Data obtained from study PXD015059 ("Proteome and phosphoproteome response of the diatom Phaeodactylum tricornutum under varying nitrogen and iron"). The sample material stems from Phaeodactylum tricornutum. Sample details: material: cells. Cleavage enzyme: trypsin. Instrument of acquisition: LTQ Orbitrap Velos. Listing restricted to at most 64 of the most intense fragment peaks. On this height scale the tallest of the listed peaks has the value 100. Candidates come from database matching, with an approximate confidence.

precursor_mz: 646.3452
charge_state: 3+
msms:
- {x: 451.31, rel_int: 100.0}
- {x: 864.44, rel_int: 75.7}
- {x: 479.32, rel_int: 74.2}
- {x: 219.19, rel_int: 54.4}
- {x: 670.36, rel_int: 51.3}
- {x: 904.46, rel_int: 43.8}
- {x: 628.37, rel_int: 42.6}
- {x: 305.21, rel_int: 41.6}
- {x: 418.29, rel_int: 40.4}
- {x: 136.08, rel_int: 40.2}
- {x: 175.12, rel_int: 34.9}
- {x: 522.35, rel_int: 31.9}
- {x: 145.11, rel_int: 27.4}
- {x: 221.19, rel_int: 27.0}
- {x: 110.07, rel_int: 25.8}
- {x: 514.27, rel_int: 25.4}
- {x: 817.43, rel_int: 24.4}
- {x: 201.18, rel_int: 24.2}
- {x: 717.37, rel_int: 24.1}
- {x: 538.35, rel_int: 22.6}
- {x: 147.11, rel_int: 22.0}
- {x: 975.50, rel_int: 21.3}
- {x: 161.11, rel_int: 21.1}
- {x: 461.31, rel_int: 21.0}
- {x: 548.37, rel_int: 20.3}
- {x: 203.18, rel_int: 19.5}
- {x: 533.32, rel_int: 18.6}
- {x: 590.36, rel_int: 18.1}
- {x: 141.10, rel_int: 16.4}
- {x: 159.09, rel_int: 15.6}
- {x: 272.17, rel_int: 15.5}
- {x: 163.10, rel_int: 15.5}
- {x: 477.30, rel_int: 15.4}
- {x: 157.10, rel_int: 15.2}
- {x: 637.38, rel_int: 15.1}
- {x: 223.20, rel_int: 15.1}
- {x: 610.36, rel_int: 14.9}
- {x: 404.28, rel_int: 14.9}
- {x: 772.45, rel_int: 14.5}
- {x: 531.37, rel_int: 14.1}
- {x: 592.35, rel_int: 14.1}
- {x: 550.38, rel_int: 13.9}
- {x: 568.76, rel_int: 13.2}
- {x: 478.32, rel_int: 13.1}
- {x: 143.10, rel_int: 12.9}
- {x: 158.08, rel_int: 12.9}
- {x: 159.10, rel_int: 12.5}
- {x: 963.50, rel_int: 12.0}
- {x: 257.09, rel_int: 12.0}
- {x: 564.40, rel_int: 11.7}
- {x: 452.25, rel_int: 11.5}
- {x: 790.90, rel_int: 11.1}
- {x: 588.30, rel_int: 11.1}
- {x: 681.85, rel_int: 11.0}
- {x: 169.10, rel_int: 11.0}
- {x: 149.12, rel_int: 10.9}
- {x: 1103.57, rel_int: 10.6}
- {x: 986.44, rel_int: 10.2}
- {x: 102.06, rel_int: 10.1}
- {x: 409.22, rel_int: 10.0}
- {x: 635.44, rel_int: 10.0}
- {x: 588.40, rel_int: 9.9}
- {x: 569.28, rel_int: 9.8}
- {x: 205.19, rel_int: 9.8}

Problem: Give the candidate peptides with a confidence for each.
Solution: (itraq8)-LLGC(cam)DVASFGVNQPR (near certain)

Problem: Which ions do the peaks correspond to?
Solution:
| m/z | ion |
|---|---|
| 175.12 | y1 |
| 272.17 | y2 |
| 409.22 | y7 2+ |
| 418.29 | b1 |
| 514.27 | y4 |
| 531.37 | b2 |
| 588.40 | b3 |
| 670.36 | y6 |
| 817.43 | y7 |
| 904.46 | y8 |
| 975.50 | y9 |

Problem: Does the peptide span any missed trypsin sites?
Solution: Missed sites: 0.

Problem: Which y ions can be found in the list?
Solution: y1, y2, y4, y6, y7, y8 and y9.

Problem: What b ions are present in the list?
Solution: b1, b2 and b3.

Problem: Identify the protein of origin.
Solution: Pyridine nucleotide-disulfide oxidoreductase domain-containing protein 1 (PTTT1_LOCUS9729, A0A8J9TG59), residues 358 to 372.